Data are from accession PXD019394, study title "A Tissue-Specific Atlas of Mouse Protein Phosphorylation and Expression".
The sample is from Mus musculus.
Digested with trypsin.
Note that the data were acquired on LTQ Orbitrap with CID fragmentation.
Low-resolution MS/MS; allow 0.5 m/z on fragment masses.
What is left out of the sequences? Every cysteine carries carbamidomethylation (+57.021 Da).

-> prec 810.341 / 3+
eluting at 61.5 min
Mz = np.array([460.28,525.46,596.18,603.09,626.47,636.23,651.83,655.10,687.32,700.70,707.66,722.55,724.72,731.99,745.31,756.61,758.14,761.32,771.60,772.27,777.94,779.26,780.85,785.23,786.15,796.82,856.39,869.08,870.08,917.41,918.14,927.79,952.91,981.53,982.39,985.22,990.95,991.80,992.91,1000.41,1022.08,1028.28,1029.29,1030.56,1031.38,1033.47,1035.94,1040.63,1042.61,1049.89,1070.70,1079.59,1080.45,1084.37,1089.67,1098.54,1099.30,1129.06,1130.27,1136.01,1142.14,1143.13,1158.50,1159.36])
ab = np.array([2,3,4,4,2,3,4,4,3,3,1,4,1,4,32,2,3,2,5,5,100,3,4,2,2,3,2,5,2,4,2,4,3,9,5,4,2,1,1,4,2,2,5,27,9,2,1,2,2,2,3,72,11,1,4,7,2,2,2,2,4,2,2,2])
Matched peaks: y8 = 1029.29; y14++ = 917.41; y15++ +A = 952.91; y17++ +PR = 1079.59; y18++ +I = 1136.01; b6 = 596.18; b12++ = 700.70; b13++ +C = 780.85; b15++ +FF = 927.79; b16++ +D = 985.22; b18++ +LL = 1098.54; y16-H3PO4++ = 981.53; b12-H3PO4++ = 651.83; y17-H3PO4++ or y16++ = 1030.56; prec-H3PO4+++ = 777.94
Peptide candidates:
1) TGIPRAPS[+79.9663]S[+79.9663]DEECFFDLLSK [0.98]
Molecular formula: C99H155N25O40P2S | Theoretical neutral mass: 2428.0059 Da | Matched intensity: 60% | Bond coverage: 9 of 19 | Source protein: G-protein-signaling modulator 1 (Gpsm1, Q6IR34) | Neutral mass: 2428.001 Da